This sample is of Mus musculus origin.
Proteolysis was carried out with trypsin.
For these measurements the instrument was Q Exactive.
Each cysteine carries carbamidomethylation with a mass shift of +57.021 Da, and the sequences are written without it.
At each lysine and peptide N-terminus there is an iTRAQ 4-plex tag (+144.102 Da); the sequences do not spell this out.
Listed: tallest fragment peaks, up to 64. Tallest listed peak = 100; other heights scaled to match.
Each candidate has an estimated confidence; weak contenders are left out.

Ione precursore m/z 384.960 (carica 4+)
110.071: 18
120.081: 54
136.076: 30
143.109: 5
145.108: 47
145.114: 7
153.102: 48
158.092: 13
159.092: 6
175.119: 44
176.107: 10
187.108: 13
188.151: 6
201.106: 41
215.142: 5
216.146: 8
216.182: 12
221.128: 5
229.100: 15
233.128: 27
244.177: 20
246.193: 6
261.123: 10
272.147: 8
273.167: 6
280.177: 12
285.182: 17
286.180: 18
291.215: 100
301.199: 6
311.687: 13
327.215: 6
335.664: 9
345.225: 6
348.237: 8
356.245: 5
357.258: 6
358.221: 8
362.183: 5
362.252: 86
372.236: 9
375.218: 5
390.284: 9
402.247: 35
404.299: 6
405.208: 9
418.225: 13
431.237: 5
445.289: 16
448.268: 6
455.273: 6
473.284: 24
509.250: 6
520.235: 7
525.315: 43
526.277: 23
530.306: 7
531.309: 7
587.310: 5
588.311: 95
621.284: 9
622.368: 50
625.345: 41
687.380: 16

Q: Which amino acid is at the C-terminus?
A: Lysine (K).

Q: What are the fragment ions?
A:
291.22 y1 +K
362.25 y2 +A
525.32 y3 +Y
622.37 y4 +P
311.69 y4(2+)
244.18 b1 +V
345.23 b2 +T
402.25 b3 +G
473.28 b4 +A
588.31 b5 +D
687.38 b6 +V
327.22 b2-H2O
455.27 b4-H2O
216.18 a1
445.29 a4
201.11 internal PM-CO
229.10 internal PM
233.13 internal PY-CO
261.12 internal PY
136.08 imm(Y)
145.11 cleaved tag

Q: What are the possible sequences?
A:
* VTGADVPMPYAK 0.90

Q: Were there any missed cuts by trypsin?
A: There are none.

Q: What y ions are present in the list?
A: y1, y2, y3 and y4.

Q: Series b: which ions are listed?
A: b1, b2, b3, b4, b5 and b6.

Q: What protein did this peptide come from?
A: Pyruvate dehydrogenase E1 component subunit beta, mitochondrial (Pdhb, Q9D051), residues 325 to 336.